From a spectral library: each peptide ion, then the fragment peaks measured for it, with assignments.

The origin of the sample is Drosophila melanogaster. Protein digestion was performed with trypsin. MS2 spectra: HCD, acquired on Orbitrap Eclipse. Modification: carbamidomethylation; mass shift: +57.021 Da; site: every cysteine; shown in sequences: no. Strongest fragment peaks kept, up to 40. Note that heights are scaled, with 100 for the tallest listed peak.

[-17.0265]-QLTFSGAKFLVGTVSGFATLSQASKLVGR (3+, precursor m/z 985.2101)
945.545,100% [y9];
1230.713,57% [y12];
1159.677,53% [y11];
1521.835,48% [y15];
1434.795,42% [y14];
1400.758,40%;
1076.573,40% [b10];
730.456,37% [y7];
858.512,36% [y8];
257.125,35%;
1399.762,34%;
1058.628,34% [y10];
328.198,31%;
707.889,30% [b14-H2O++];
659.419,29% [y6];
1315.701,29% [b13-H2O];
916.489,29%;
560.273,28% [b5];
667.361,27% [b13++];
1175.636,27% [b11];
183.112,26%;
175.119,25% [y1];
256.129,25%;
229.129,25%;
673.362,23%;
1245.161,21%;
1947.025,21%;
232.140,20% [y2];
1945.015,20%;
979.211,20% [prec-H2O+++];
181.617,20%;
240.133,19%;
197.128,19% [a2];
1398.766,19%;
1626.819,19%;
580.341,19% [y11++];
1133.645,18% [y22++];
285.155,18%;
1576.823,18% [b16];
1757.877,17%
How sure: 99%

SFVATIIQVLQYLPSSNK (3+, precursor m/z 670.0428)
225.185,100%;
532.271,80% [y5];
207.113,44% [a2];
235.107,25% [b2];
808.416,23% [y7];
227.200,22%;
1049.556,18% [y9];
645.354,17% [y6];
601.332,15% [b6-H2O];
334.175,15% [b3];
936.473,15% [y8];
919.449,13% [y8-NH3];
1148.624,10% [y10];
242.150,8% [int. IQ];
488.249,8% [b5-H2O];
405.213,8% [b4];
243.195,7%;
514.260,6% [y5-H2O];
635.398,6%;
348.187,6% [y3];
619.343,6% [b6];
1276.678,6% [y11];
360.029,5%;
435.219,5% [y4];
268.166,5%;
959.550,5% [b9];
459.736,5% [y8-H2O++];
941.540,5% [b9-H2O];
341.217,4% [int. IQV];
626.385,4%;
515.246,4% [y5-NH3];
732.430,4% [b7];
359.027,4%;
842.473,3% [b8-H2O];
860.484,3% [b8];
199.180,3%;
506.260,3% [b5];
266.640,3% [y5++];
454.304,3% [int. IIQV];
355.233,3% [int. IIQ]
How sure: 99%